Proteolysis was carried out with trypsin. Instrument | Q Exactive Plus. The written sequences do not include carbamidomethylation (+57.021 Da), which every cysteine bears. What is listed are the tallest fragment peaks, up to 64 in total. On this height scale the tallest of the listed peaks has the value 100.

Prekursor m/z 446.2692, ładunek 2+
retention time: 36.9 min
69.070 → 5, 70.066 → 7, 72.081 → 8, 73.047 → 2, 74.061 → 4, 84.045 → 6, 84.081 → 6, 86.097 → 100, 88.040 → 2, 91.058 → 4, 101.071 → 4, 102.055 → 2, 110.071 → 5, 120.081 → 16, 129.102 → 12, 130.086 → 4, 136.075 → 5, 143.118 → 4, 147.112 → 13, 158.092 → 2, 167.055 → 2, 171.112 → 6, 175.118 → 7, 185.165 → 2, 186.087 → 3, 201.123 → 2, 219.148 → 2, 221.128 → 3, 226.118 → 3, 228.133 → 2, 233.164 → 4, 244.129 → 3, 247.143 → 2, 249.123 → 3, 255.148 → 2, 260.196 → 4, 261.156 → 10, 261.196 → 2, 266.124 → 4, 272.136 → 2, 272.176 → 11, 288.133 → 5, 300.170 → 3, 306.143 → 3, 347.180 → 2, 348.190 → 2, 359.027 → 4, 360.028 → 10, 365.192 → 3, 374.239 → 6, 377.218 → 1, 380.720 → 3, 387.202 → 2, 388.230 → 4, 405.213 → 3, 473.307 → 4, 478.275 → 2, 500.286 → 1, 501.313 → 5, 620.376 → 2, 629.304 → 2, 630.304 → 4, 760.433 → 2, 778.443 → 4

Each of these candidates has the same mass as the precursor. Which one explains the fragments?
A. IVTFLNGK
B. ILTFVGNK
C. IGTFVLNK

IGTFVLNK, labeled C. Count of matched b and y ions: 2 for A, 3 for B and 7 for C.

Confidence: very high
Fragment ions: [(147.11, "y1"), (261.16, "y2"), (374.24, "y3"), (473.31, "y4"), (620.38, "y5"), (778.44, "y7"), (171.11, "b2"), (129.10, "y1-H2O"), (130.09, "y1-NH3"), (244.13, "y2-NH3"), (760.43, "y7-H2O"), (380.72, "y7-H2O++"), (500.29, "b5-H2O"), (143.12, "a2"), (219.15, "int(FV-CO)"), (221.13, "int(TF-CO)"), (228.13, "int(LN)"), (247.14, "int(FV)"), (249.12, "int(TF)"), (288.13, "int(GTF-H2O)"), (306.14, "int(GTF)"), (348.19, "int(TFV)"), (405.21, "int(GTFV)"), (72.08, "Imm-V"), (74.06, "Imm-T"), (84.08, "Imm-K-NH3"), (86.10, "Imm-L/I"), (120.08, "Imm-F")]